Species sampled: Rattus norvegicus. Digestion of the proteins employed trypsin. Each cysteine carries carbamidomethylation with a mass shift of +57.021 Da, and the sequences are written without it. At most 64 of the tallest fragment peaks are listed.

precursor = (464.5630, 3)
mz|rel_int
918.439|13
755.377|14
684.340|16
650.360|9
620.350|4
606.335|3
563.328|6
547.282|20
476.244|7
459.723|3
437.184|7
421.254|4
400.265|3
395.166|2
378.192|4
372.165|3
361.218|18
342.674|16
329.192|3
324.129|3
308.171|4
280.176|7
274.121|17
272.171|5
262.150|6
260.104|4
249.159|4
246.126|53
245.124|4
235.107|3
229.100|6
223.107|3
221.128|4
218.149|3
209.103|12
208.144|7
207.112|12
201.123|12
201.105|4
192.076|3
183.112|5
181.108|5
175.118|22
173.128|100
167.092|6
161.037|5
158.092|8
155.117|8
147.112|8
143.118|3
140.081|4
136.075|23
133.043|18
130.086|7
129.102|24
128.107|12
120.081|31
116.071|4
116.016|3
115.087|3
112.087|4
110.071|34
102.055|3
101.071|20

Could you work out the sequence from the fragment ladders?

Precursor neutral mass is 1390.667 Da (m/z 464.5630, charge state 3+).

y-ion series, C-terminus onward, starting at 19.018 (water plus a proton):
y1 175.118: +156.100 = R
y2 262.150: +87.032 = S
y3 361.218: +99.068 = V
y4 476.244: +115.026 = D
y5 547.282: +71.038 = A
y6 684.340: +137.058 = H
y7 755.377: +71.037 = A
y8 918.439: +163.062 = Y
The gap from the last y ion to the whole peptide (MH+) is 473.24, which corresponds to an unread stretch

Together the steps give (473.24 Da)YAHADVSR, with each open stretch written as its mass.

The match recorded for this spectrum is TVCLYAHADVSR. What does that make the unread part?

TVC[Carbamidomethyl]L accounts for the 473.24 gap (calc. 473.231).
The peptide's calculated mass is 1390.666 Da.

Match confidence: 0.99
Fragment matches: 175.118 y1 +R, 262.150 y2 +S, 361.218 y3 +V, 476.244 y4 +D, 547.282 y5 +A, 684.340 y6 +H, 342.674 y6++, 755.377 y7 +A, 378.192 y7++, 918.439 y8 +Y, 459.723 y8++, 201.123 b2 +TV, 158.092 y1-NH3, 245.124 y2-NH3, 183.112 b2-H2O, 173.128 a2, 181.108 AH-CO internal, 207.112 YA-CO internal, 209.103 AH internal, 235.107 YA internal, 246.126 CL-CO internal, 260.104 VC internal, 274.121 CL internal, 324.129 HAD internal, 372.165 YAH internal, 395.166 AHAD internal, 437.184 CLY internal, 110.071 imm H, 112.087 imm R-NH3, 133.043 imm C(cam), 136.075 imm Y